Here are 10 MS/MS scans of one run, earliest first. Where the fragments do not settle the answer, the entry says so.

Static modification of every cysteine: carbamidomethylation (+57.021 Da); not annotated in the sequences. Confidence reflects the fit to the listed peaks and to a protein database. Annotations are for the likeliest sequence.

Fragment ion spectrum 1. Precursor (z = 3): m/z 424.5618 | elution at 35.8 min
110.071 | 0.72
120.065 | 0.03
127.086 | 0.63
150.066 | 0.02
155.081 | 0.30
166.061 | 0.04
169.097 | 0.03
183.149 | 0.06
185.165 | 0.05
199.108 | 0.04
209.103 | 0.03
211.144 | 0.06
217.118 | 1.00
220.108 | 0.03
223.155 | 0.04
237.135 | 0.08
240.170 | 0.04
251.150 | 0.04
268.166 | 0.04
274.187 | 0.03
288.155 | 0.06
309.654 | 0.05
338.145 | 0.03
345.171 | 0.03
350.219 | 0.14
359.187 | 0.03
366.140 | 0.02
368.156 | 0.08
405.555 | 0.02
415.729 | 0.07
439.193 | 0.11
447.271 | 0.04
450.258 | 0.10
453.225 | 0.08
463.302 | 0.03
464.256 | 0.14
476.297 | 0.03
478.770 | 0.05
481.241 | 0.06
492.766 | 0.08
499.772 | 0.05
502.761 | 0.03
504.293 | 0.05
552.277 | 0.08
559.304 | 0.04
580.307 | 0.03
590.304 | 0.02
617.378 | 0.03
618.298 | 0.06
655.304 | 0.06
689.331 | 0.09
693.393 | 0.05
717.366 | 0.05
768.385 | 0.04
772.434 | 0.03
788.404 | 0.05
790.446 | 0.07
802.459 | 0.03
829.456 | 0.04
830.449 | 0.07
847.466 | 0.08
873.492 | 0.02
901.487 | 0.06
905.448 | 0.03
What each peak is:
m/z 120.065: y1 +T
m/z 217.118: y2 +P
m/z 288.155: y3 +A
m/z 655.304: y6 +TEH
m/z 768.385: y7 +I
m/z 905.448: y8 +H
m/z 453.225: y8^2
m/z 502.761: y9^2 +V
m/z 559.304: y10^2 +I
m/z 405.555: y11^3 +P
m/z 155.081: b2 +GP
m/z 268.166: b3 +I
m/z 504.293: b5 +VH
m/z 617.378: b6 +I
m/z 847.466: b8 +TE
m/z 492.766: b9^2 +H
m/z 199.108: y2-18
m/z 829.456: b8-18
m/z 127.086: a2
m/z 240.170: a3
m/z 476.297: a5
m/z 169.097: int(AP)
m/z 183.149: int(PI-28)
m/z 209.103: int(HA)
m/z 211.144: int(PI)
m/z 223.155: int(HI-28)
m/z 237.135: int(VH)
m/z 251.150: int(HI)
m/z 338.145: int(EHA)
m/z 350.219: int(IVH)
m/z 368.156: int(TEH)
m/z 439.193: int(TEHA)
m/z 447.271: int(PIVH)
m/z 463.302: int(IVHI)
m/z 481.241: int(HITE)
m/z 110.071: H immonium
Matches:
  GPIVHITEHAPT (99%)
Monoisotopic mass: 1270.6670 Da; Precursor mass error: -2.7 ppm; Share of listed intensity explained: 75%

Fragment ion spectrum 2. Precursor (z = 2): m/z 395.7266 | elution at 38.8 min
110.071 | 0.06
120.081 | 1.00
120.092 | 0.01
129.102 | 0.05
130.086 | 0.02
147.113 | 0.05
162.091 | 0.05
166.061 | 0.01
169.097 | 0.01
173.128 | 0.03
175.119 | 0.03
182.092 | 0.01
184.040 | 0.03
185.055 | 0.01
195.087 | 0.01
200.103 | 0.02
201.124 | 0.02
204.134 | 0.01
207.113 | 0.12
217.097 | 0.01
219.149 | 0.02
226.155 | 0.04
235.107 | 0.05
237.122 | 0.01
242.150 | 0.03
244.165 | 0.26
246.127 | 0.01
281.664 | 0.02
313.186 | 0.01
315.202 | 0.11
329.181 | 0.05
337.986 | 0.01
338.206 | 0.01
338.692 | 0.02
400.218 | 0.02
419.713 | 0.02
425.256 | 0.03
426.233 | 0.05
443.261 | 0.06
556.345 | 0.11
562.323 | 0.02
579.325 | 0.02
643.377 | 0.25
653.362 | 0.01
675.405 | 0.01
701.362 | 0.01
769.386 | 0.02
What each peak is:
m/z 147.113: y1 +K
m/z 244.165: y2 +P
m/z 315.202: y3 +A
m/z 443.261: y4 +Q
m/z 556.345: y5 +I
m/z 643.377: y6 +S
m/z 235.107: b2 +FS
m/z 129.102: y1-18
m/z 130.086: y1-17
m/z 226.155: y2-18
m/z 426.233: y4-17
m/z 313.186: y6-18^2
m/z 217.097: b2-18
m/z 207.113: a2
m/z 169.097: int(AP)
m/z 173.128: int(SI-28)
m/z 200.103: int(QA)
m/z 201.124: int(SI)
m/z 242.150: int(IQ)
m/z 329.181: int(SIQ)
m/z 400.218: int(SIQA)
m/z 120.081: F immonium
Matches:
  FSIQAPK (99%)
Monoisotopic mass: 789.4385 Da; Precursor mass error: +0.2 ppm; Share of listed intensity explained: 83%

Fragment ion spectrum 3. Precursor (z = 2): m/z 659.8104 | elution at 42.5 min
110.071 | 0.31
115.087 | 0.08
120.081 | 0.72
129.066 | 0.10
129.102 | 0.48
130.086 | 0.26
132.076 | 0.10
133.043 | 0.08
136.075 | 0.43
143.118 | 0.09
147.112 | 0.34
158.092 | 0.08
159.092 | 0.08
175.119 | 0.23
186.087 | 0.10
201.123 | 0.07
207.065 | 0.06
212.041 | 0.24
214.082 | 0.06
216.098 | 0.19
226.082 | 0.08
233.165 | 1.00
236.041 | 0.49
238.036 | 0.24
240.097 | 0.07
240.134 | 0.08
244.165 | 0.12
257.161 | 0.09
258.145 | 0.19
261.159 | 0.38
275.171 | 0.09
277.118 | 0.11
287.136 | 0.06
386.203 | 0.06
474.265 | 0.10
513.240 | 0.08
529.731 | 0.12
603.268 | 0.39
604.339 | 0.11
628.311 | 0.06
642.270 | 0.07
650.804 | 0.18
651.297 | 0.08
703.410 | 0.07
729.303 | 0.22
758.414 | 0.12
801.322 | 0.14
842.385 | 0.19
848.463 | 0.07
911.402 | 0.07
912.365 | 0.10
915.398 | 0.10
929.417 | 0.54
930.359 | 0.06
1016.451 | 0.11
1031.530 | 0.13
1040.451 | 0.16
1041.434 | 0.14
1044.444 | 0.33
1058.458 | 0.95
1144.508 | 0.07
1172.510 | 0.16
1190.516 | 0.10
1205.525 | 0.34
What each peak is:
m/z 147.112: y1 +K
m/z 275.171: y2 +Q
m/z 642.270: y5 +SE(na)E
m/z 729.303: y6 +S
m/z 842.385: y7 +L
m/z 929.417: y8 +S
m/z 1058.458: y9 +E
m/z 529.731: y9^2
m/z 1205.525: y10 +F
m/z 603.268: y10^2
m/z 261.159: b2 +LF
m/z 915.398: b8
m/z 1044.444: b9 +E
m/z 1172.510: b10 +Q
m/z 129.102: y1-18
m/z 130.086: y1-17
m/z 257.161: y2-18
m/z 258.145: y2-17
m/z 386.203: y3-18
m/z 911.402: y8-18
m/z 1040.451: y9-18
m/z 1041.434: y9-17
m/z 233.165: a2
m/z 1016.451: a9
m/z 1144.508: a10
m/z 650.804: prec-18^2
m/z 651.297: prec-17^2
m/z 201.123: int(SL)
m/z 277.118: int(FE)
m/z 120.081: F immonium
Matches:
  LFESLSSEEQK with a sodium ion in place of a proton (+21.982 Da) (unlocalised) (90%)

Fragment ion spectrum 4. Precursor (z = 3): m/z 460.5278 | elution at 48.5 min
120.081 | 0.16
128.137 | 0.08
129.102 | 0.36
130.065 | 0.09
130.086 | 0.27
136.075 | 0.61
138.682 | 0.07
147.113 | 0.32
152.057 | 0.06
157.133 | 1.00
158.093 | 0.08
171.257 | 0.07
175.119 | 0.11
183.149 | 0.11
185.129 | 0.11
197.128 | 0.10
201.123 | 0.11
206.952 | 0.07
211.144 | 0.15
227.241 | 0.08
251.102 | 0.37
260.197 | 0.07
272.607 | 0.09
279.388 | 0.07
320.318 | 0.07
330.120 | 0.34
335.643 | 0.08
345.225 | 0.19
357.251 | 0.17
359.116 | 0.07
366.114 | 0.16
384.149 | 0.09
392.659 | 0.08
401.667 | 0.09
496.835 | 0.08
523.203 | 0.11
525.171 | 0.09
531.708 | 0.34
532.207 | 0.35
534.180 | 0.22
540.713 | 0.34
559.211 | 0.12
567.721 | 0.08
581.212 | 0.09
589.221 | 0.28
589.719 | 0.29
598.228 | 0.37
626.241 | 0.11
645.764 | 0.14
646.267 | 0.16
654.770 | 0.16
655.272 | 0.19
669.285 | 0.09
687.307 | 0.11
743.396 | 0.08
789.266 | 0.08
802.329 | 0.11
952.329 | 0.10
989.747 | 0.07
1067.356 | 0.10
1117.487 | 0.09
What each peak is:
m/z 147.113: y1 +K
m/z 260.197: y2 +L
m/z 357.251: y3 +P
m/z 687.307: y5 +YE(ca)
m/z 802.329: y6 +D
m/z 401.667: y6^2
m/z 540.713: y8^2 +YD
m/z 598.228: y9^2 +D
m/z 654.770: y10^2 +L
m/z 185.129: b2 +AL
m/z 129.102: y1-18
m/z 130.086: y1-17
m/z 335.643: y5-17^2
m/z 392.659: y6-18^2
m/z 531.708: y8-18^2
m/z 589.221: y9-18^2
m/z 589.719: y9-17^2
m/z 645.764: y10-18^2
m/z 157.133: a2
m/z 183.149: int(PL-28)
m/z 211.144: int(PL)
m/z 136.075: Y immonium
m/z 532.207: y8-18^2 iso1
m/z 646.267: y10-18^2 iso1
m/z 655.272: y10^2 iso1
Matches:
  ALDYDDYEPLK with a calcium ion in place of two protons (+37.947 Da) (unlocalised) (90%)
From protein: BnaC04g15710D protein (BnaC04g15710D, A0A078FTS7)

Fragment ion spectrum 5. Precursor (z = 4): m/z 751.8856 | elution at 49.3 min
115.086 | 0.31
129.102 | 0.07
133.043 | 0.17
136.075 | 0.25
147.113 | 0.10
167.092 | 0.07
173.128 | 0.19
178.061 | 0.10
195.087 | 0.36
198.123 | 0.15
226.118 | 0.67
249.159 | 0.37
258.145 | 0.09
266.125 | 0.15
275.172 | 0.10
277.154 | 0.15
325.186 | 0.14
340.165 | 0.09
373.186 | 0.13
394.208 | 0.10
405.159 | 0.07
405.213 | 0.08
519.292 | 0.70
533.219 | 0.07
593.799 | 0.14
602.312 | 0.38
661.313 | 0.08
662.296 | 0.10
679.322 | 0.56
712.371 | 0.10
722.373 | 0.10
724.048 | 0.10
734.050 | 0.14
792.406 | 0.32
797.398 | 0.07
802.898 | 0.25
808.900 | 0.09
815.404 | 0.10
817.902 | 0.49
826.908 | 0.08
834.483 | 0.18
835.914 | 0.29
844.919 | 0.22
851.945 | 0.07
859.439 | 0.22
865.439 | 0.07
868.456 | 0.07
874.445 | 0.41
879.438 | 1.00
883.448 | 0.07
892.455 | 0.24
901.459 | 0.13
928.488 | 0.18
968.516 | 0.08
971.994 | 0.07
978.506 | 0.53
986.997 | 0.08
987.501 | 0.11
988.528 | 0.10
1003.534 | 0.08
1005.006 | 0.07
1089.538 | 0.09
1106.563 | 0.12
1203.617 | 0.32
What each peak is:
m/z 147.113: y1 +K
m/z 275.172: y2 +Q
m/z 519.292: y4 +PF
m/z 679.322: y5 +C
m/z 340.165: y5^2
m/z 792.406: y6 +I
m/z 879.438: y7 +S
m/z 978.506: y8 +V
m/z 1106.563: y9 +Q
m/z 1203.617: y10 +P
m/z 602.312: y10^2
m/z 277.154: b2 +IY
m/z 405.213: b3 +Q
m/z 815.404: b7
m/z 928.488: b8 +L
m/z 844.919: b13^2
m/z 901.459: b14^2 +I
m/z 129.102: y1-18
m/z 258.145: y2-17
m/z 662.296: y5-17
m/z 1089.538: y9-17
m/z 593.799: y10-17^2
m/z 661.313: b6-17
m/z 797.398: b7-18
m/z 835.914: b13-18^2
m/z 892.455: b14-18^2
m/z 1005.006: b16-18^2
m/z 249.159: a2
m/z 198.123: int(PQ-28)
m/z 226.118: int(PQ)
m/z 325.186: int(NIP)
m/z 373.186: int(PFQ)
m/z 405.159: int(CPF)
m/z 533.219: int(CPFQ)
m/z 133.043: C(cam) immonium
m/z 136.075: Y immonium
Matches:
  IYQTATHLPK(hex)VCNIPQVSICPFQK (85%)
  none of these (15%)
Monoisotopic mass: 3003.5198 Da; Precursor mass error: -2.2 ppm; Share of listed intensity explained: 66%; From protein: (rape) hypothetical protein (DARMORV10_A01P18330.1, A0A816XTY0)

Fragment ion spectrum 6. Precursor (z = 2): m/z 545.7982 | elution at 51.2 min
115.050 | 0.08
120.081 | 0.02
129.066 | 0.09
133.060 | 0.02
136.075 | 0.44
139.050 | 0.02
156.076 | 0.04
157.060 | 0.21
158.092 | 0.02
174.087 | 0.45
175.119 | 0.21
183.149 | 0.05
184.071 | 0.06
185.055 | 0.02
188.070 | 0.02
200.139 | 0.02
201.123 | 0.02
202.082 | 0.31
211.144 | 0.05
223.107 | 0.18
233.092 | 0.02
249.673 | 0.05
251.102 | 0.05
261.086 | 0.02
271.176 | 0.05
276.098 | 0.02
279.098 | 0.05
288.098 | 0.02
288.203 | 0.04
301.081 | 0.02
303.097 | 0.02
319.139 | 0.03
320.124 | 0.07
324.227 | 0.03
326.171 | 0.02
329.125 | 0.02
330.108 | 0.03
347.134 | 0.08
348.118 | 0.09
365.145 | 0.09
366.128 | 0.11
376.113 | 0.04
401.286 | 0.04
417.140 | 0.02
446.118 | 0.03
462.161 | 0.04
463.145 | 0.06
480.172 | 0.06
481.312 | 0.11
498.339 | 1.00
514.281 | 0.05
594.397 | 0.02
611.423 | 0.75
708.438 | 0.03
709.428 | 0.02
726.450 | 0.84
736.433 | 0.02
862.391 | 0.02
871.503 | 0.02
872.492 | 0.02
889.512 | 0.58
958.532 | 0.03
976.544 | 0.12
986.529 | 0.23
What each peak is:
m/z 175.119: y1 +R
m/z 288.203: y2 +L
m/z 401.286: y3 +I
m/z 498.339: y4 +P
m/z 249.673: y4^2
m/z 611.423: y5 +L
m/z 726.450: y6 +D
m/z 889.512: y7 +Y
m/z 976.544: y8 +S
m/z 202.082: b2 +NS
m/z 365.145: b3 +Y
m/z 480.172: b4 +D
m/z 158.092: y1-17
m/z 271.176: y2-17
m/z 481.312: y4-17
m/z 594.397: y5-17
m/z 708.438: y6-18
m/z 709.428: y6-17
m/z 871.503: y7-18
m/z 872.492: y7-17
m/z 958.532: y8-18
m/z 184.071: b2-18
m/z 185.055: b2-17
m/z 347.134: b3-18
m/z 348.118: b3-17
m/z 462.161: b4-18
m/z 463.145: b4-17
m/z 174.087: a2
m/z 183.149: int(LP-28)
m/z 211.144: int(LP)
m/z 223.107: int(SY-28)
m/z 233.092: int(SY-18)
m/z 251.102: int(SY)
m/z 279.098: int(YD)
m/z 324.227: int(LPI)
m/z 326.171: int(DLP)
m/z 366.128: int(SYD)
m/z 136.075: Y immonium
Matches:
  NSYDLPILR (99%)
Monoisotopic mass: 1089.5819 Da; Precursor mass error: -0.0 ppm; Share of listed intensity explained: 84%

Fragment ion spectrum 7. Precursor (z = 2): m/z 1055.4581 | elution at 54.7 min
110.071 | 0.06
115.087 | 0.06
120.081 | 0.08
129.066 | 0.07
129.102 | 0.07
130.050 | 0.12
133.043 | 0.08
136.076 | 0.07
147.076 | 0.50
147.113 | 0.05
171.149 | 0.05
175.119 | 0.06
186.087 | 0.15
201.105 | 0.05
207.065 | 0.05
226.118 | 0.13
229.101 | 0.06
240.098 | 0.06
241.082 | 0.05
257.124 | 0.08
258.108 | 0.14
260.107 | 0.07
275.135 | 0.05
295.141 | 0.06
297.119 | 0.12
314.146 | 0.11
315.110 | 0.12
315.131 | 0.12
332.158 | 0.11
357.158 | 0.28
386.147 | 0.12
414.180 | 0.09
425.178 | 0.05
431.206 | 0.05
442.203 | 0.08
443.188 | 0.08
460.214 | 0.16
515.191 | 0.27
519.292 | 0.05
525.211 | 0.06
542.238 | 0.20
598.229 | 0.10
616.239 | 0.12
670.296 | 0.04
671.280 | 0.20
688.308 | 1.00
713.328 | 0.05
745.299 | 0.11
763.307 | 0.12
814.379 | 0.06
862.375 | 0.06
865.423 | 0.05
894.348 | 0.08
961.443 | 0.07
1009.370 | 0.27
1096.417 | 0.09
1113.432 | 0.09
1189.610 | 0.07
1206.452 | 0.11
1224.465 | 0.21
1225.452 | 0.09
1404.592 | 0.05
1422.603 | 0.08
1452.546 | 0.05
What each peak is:
m/z 147.076: y1 +Q
m/z 275.135: y2 +Q
m/z 332.158: y3 +G
m/z 460.214: y4 +Q
m/z 688.308: y6 +PM
m/z 713.328: b7
m/z 814.379: b8 +T
m/z 961.443: b9 +F
m/z 1422.603: b13
m/z 129.066: y1-18
m/z 130.050: y1-17
m/z 257.124: y2-18
m/z 258.108: y2-17
m/z 314.146: y3-18
m/z 315.131: y3-17
m/z 442.203: y4-18
m/z 443.188: y4-17
m/z 671.280: y6-17
m/z 1404.592: b13-18
m/z 171.149: a2
m/z 315.110: int(PGC)
m/z 357.158: int(QPM)
m/z 386.147: int(PGCA)
m/z 414.180: int(VPGC)
m/z 515.191: int(PGCAE)
m/z 542.238: int(PMQGQ)
m/z 616.239: int(PGCAET)
m/z 120.081: F immonium
m/z 133.043: C(cam) immonium
Matches:
  VVPGCAETFMDSQPMQGQQ (90%)
Monoisotopic mass: 2108.8965 Da; Precursor mass error: +2.4 ppm; Share of listed intensity explained: 61%

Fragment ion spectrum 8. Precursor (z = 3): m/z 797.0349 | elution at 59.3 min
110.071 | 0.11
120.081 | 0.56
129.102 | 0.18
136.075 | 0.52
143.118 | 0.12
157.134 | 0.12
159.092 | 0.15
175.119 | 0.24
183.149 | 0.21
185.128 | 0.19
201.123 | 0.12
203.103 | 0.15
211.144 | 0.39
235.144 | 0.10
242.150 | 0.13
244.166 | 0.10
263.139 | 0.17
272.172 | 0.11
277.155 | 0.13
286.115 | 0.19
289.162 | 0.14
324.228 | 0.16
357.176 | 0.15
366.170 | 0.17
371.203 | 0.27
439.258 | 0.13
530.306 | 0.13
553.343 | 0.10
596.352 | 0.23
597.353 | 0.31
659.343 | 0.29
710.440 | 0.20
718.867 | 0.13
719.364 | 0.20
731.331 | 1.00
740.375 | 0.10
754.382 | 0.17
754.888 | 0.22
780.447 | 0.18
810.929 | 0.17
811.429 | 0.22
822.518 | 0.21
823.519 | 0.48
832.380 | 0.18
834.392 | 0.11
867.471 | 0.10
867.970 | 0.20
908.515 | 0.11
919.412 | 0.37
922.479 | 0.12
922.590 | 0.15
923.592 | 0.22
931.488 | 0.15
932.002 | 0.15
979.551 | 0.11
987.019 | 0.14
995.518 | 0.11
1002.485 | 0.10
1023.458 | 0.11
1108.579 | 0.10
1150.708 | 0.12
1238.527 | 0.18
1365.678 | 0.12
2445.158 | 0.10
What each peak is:
m/z 175.119: y1 +R
m/z 289.162: y2 +N
m/z 731.331: y6
m/z 366.170: y6^2
m/z 832.380: y7 +T
m/z 919.412: y8 +S
m/z 1238.527: y11 +N(deam)GF
m/z 659.343: b6
m/z 324.228: int(PLI)
m/z 439.258: int(DPLI)
m/z 120.081: F immonium
m/z 136.075: Y immonium
Matches:
  YGDPLIYVTEN(deam)GFSTPSEENR (90%)
Monoisotopic mass: 2388.0758 Da; Precursor mass error: +3.0 ppm; Share of listed intensity explained: 32%

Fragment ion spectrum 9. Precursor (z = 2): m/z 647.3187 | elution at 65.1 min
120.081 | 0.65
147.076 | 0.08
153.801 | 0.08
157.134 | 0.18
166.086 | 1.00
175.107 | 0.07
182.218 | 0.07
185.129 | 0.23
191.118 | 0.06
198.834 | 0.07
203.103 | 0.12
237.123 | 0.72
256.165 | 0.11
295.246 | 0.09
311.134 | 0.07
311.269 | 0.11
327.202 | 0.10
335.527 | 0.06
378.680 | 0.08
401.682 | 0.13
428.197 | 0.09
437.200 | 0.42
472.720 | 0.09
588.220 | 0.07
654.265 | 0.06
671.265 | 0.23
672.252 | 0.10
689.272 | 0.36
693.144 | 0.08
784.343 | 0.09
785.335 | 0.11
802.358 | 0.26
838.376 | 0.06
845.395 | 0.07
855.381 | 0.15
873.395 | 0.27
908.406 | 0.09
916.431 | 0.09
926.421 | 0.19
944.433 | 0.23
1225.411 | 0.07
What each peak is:
m/z 166.086: y1 +F
m/z 237.123: y2 +A
m/z 203.103: b2 +TT
m/z 689.272: b7
m/z 802.358: b8 +I
m/z 873.395: b9 +A
m/z 944.433: b10 +A
m/z 671.265: b7-18
m/z 672.252: b7-17
m/z 784.343: b8-18
m/z 785.335: b8-17
m/z 855.381: b9-18
m/z 926.421: b10-18
m/z 175.107: a2
m/z 845.395: a9
m/z 157.134: int(AI-28)
m/z 185.129: int(AI)
m/z 256.165: int(AIA)
m/z 327.202: int(AIAA)
m/z 120.081: F immonium
Matches:
  TTGNEDAIAALAF (99%)
Monoisotopic mass: 1292.6248 Da; Precursor mass error: -1.5 ppm; Share of listed intensity explained: 72%

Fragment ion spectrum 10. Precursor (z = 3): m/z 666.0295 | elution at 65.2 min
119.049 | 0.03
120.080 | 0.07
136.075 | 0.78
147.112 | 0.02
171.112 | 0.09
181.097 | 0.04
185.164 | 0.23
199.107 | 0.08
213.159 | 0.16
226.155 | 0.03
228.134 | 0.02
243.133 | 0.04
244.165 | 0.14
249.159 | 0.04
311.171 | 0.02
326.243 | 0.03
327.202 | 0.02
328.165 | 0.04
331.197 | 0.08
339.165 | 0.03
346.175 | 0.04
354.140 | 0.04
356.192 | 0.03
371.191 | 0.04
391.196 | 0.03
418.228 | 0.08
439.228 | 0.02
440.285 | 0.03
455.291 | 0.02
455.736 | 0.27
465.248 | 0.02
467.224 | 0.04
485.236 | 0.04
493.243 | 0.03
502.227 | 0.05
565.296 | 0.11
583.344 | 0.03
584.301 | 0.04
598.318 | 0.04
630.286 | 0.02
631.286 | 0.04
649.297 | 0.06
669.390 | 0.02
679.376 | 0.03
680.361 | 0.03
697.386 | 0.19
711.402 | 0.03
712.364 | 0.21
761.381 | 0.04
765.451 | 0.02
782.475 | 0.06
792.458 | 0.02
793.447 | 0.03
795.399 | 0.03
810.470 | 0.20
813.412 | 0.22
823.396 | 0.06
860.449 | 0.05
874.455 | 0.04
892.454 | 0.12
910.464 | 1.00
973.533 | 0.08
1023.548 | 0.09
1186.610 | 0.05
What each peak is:
m/z 147.112: y1 +K
m/z 244.165: y2 +P
m/z 331.197: y3 +S
m/z 418.228: y4 +S
m/z 565.296: y5 +F
m/z 712.364: y6 +F
m/z 813.412: y7 +T
m/z 910.464: y8 +P
m/z 455.736: y8^2
m/z 1023.548: y9 +L
m/z 1186.610: y10 +Y
m/z 213.159: b2 +LV
m/z 326.243: b3 +I
m/z 583.344: b5 +EQ
m/z 697.386: b7 +GG
m/z 810.470: b8 +L
m/z 973.533: b9 +Y
m/z 226.155: y2-18
m/z 795.399: y7-18
m/z 679.376: b7-18
m/z 680.361: b7-17
m/z 792.458: b8-18
m/z 793.447: b8-17
m/z 185.164: a2
m/z 669.390: a7
m/z 782.475: a8
m/z 171.112: int(GL)
m/z 181.097: int(PT-18)
m/z 199.107: int(PT)
m/z 228.134: int(GGL)
m/z 243.133: int(IE)
m/z 328.165: int(PTF-18)
m/z 346.175: int(PTF)
m/z 356.192: int(QGGL)
m/z 371.191: int(IEQ)
m/z 391.196: int(GGLY)
m/z 493.243: int(PTFF)
m/z 120.080: F immonium
m/z 136.075: Y immonium
Matches:
  LVIEQGGLYLPTFFSSPK (50%)
  VIIEQGGLYLPTFFSSPK (40%)

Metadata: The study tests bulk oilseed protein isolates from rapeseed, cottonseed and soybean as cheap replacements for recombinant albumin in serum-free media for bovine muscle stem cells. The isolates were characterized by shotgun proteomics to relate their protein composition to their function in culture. Recorded for this sample: organism: Brassica napus; material: rapeseed protein isolate; extract: alkaline extraction, acid precipitation, soluble at pH 7.2, ultrafiltration 3 kDa. Peptides were produced with trypsin as the protease. Peptides were fragmented with HCD and the spectra were recorded on Orbitrap Exploris 480.